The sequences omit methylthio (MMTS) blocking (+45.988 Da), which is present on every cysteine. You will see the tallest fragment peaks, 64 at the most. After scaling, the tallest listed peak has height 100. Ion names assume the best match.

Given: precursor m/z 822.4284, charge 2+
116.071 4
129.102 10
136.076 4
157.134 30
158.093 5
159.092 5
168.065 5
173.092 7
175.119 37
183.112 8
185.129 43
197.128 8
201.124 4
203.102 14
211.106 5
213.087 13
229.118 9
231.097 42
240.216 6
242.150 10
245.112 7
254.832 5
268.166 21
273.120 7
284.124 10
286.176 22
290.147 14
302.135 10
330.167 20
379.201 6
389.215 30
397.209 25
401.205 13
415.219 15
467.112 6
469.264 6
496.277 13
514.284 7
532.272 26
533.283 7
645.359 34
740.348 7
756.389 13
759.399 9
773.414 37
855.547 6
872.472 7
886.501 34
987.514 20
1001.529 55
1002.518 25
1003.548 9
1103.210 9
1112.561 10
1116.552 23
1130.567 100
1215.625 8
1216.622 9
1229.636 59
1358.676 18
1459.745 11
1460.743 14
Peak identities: 1130.567 is y9, 1229.636 is y10, 1001.529 is y8, 185.129 is b2, 231.097 is int(TE), 175.119 is y1, 773.414 is y6, 886.501 is y7, 645.359 is y5, 389.215 is y3, 157.134 is a2, 532.272 is y4, 397.209 is b4-H2O, 286.176 is b3, 268.166 is b3-H2O, 330.167 is int(TEV), 1358.676 is y11, 415.219 is b4, 1460.743 is y12 isotope, 203.102 is int(TE-CO), 290.147 is y2, 496.277 is b5-H2O, 401.205 is int(ATEV), 756.389 is y6-NH3, 213.087 is int(TE-H2O), 1459.745 is y12, 284.124 is int(ATE-H2O), 242.150 is int(LQ), 302.135 is int(ATE), 229.118 is int(EV), 514.284 is b5, 173.092 is int(AT), 740.348 is b7-H2O, 273.120 is y2-NH3, 158.093 is y1-NH3, 211.106 is int(EV-H2O), 201.124 is int(EV-CO)
Best match: LATEVEDLQLE(me)VDR - 90%
Calculated monoisotopic mass: 1642.8414 Da; Mass error: +0.5 ppm; Bond coverage: 12 of 13; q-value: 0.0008; Protein: Myosin heavy chain, muscle-like (LOC103512418, A0A3Q0IZQ4); Taxon: Diaphorina citri; Measured neutral mass: 1642.842 Da; Stretches of unproven order: L1-A2

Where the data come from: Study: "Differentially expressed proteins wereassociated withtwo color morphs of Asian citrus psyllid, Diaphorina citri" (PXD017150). Sample organism: Diaphorina citri. The study compares protein profiles of blue and non-blue (gray and yellow) color morphs of the Asian citrus psyllid, which differ in flight capacity and in how efficiently they transmit the Huanglongbing-associated bacterium. It also asks how infection with that bacterium changes the abundance of immunity-related proteins in each morph. Proteins were subjected to digestion with trypsin. Run on Q Exactive.